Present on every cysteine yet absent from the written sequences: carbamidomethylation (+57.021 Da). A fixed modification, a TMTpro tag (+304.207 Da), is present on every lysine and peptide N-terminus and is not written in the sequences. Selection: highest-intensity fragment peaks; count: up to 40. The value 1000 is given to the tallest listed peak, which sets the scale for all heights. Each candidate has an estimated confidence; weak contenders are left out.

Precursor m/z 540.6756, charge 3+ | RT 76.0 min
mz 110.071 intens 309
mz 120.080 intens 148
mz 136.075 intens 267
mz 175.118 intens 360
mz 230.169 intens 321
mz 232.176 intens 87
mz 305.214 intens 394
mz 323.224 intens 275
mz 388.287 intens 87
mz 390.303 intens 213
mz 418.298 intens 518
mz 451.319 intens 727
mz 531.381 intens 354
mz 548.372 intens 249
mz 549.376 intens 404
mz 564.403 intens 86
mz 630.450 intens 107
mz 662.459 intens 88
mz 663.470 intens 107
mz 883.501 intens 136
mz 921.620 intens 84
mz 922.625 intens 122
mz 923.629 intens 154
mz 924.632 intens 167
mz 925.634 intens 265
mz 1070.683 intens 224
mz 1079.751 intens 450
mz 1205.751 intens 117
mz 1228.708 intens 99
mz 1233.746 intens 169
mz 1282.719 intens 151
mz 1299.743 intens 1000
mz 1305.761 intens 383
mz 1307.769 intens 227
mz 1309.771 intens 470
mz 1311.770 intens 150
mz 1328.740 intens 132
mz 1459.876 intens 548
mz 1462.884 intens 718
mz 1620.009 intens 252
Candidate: KYIGYVIR
ID confidence: highly likely
Lower-ranked matches: none found
Explained intensity: 17% | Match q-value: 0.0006 | Protein match: Collagen alpha-3(VI) chain (Col6a3, E9PWQ3) | Location: 2637-2644 | Observed mass: 1619.005 Da
Assigned peaks:
mz 110.071 intens 309 = unassigned
mz 120.080 intens 148 = unassigned
mz 136.075 intens 267 = Imm-Y
mz 175.118 intens 360 = y_1
mz 230.169 intens 321 = unassigned
mz 232.176 intens 87 = unassigned
mz 305.214 intens 394 = intact tag
mz 323.224 intens 275 = unassigned
mz 388.287 intens 87 = unassigned
mz 390.303 intens 213 = unassigned
mz 418.298 intens 518 = unassigned
mz 451.319 intens 727 = unassigned
mz 531.381 intens 354 = unassigned
mz 548.372 intens 249 = unassigned
mz 549.376 intens 404 = unassigned
mz 564.403 intens 86 = unassigned
mz 630.450 intens 107 = unassigned
mz 662.459 intens 88 = unassigned
mz 663.470 intens 107 = unassigned
mz 883.501 intens 136 = y_7
mz 921.620 intens 84 = unassigned
mz 922.625 intens 122 = unassigned
mz 923.629 intens 154 = unassigned
mz 924.632 intens 167 = unassigned
mz 925.634 intens 265 = unassigned
mz 1070.683 intens 224 = b_4
mz 1079.751 intens 450 = unassigned
mz 1205.751 intens 117 = a_5
mz 1228.708 intens 99 = unassigned
mz 1233.746 intens 169 = b_5
mz 1282.719 intens 151 = unassigned
mz 1299.743 intens 1000 = unassigned
mz 1305.761 intens 383 = unassigned
mz 1307.769 intens 227 = unassigned
mz 1309.771 intens 470 = unassigned
mz 1311.770 intens 150 = unassigned
mz 1328.740 intens 132 = unassigned
mz 1459.876 intens 548 = unassigned
mz 1462.884 intens 718 = unassigned
mz 1620.009 intens 252 = precursor

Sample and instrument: Organism: Mus musculus. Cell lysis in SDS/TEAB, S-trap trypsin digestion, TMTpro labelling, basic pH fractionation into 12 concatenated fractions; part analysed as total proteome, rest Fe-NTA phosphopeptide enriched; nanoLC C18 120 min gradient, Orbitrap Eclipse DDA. The sample: material: chondrocytes; extract: total protein (unenriched); fraction: 12. The enzyme used for digestion was trypsin.